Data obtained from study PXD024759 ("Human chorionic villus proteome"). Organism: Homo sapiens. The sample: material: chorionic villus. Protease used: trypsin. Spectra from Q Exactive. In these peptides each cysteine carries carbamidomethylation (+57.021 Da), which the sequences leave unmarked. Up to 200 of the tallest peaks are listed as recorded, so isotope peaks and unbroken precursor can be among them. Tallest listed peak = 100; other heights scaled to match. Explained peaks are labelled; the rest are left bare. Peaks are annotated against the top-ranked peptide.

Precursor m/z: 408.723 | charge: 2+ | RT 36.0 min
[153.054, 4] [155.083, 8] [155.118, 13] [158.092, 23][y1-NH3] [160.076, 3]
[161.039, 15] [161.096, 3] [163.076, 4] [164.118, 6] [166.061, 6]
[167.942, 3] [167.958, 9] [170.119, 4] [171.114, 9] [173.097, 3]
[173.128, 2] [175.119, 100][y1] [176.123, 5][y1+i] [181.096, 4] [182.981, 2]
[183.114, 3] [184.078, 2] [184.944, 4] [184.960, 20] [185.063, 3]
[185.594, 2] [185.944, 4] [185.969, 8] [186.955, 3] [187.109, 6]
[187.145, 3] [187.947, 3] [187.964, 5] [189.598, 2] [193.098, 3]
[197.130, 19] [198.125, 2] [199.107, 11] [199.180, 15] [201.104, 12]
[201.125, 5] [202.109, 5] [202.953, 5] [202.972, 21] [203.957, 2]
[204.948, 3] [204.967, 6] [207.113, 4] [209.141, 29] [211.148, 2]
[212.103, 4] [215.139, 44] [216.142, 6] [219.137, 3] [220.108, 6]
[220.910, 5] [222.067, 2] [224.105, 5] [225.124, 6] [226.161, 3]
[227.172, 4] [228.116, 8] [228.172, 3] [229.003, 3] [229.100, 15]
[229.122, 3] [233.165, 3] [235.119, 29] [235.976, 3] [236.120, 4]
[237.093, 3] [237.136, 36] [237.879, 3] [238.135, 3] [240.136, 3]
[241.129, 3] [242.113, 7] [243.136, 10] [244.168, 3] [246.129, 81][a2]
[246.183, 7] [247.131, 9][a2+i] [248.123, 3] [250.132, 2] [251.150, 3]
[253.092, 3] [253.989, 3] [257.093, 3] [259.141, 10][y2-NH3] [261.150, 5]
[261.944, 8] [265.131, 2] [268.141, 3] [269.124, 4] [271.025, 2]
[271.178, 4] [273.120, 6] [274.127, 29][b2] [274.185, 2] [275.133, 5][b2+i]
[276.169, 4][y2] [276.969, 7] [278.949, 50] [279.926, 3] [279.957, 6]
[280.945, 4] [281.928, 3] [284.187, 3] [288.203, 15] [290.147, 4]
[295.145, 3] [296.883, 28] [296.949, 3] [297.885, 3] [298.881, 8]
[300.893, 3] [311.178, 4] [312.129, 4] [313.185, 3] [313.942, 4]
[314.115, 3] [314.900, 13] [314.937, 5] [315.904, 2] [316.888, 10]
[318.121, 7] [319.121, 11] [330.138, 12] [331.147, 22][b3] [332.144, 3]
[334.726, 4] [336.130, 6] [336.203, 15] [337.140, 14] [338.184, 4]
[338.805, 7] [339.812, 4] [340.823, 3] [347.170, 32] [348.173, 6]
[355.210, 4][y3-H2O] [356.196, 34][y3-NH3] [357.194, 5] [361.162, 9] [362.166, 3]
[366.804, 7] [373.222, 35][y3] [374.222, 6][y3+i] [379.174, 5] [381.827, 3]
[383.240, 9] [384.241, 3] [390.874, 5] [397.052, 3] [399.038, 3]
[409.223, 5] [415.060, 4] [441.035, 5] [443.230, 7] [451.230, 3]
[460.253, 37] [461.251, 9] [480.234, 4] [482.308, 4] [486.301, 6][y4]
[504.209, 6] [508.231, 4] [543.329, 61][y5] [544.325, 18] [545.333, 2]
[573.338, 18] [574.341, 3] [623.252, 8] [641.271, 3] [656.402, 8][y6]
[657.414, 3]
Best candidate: CLGIPTR
Confidence in the match: 0.99
Competing matches: n/a
Modified residues: only the fixed ones | Elemental formula: C34H61N11O10S | Calculated monoisotopic mass: 815.4324 Da | Intensity explained: 28% | Bonds covered: 6 of 6 | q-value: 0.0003
Probably mixed in: HPGSFDVVHVK (3+, m/z 407.88): 235.12 is b2; 246.18 is y2; 379.17 is b4; 383.24 is y3; 482.31 is y4; 641.27 is b6